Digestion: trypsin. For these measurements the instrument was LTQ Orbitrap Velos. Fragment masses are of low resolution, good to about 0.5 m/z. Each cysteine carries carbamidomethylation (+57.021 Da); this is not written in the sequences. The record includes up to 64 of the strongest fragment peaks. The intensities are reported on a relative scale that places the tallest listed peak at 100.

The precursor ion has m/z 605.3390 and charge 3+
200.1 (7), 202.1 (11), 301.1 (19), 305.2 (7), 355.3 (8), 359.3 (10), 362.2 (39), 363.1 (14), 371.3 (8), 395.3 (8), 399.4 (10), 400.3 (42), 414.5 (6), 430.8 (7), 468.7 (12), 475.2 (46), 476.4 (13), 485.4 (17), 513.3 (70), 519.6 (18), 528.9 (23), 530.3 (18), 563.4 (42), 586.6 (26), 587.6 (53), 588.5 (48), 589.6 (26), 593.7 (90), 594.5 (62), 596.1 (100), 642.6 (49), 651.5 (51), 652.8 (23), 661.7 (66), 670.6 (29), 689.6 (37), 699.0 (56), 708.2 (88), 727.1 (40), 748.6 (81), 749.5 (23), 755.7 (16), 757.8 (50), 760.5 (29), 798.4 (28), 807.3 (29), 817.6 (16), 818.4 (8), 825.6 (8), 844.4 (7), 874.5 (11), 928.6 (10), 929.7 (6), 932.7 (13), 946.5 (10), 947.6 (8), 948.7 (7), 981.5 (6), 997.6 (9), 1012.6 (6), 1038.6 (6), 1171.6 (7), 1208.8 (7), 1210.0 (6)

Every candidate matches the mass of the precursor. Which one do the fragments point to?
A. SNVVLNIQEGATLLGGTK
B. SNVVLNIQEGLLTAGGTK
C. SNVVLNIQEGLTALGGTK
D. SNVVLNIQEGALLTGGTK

Best fit: A

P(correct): 0.99
Assigned peaks:
305.2  y3
362.2  y4
475.2  y5
588.5  y6
689.6  y7
760.5  y8
817.6  y9
946.5  y10
651.5  y13²⁺
708.2  y14²⁺
757.8  y15²⁺
807.3  y16²⁺
202.1  b2
301.1  b3
400.3  b4
513.3  b5
997.6  b9
563.4  b11²⁺
670.6  b13²⁺
727.1  b14²⁺
755.7  b15²⁺
528.9  y11-H2O²⁺
661.7  b13-H2O²⁺
825.6  b17-H2O²⁺
485.4  a5
818.4  y9+i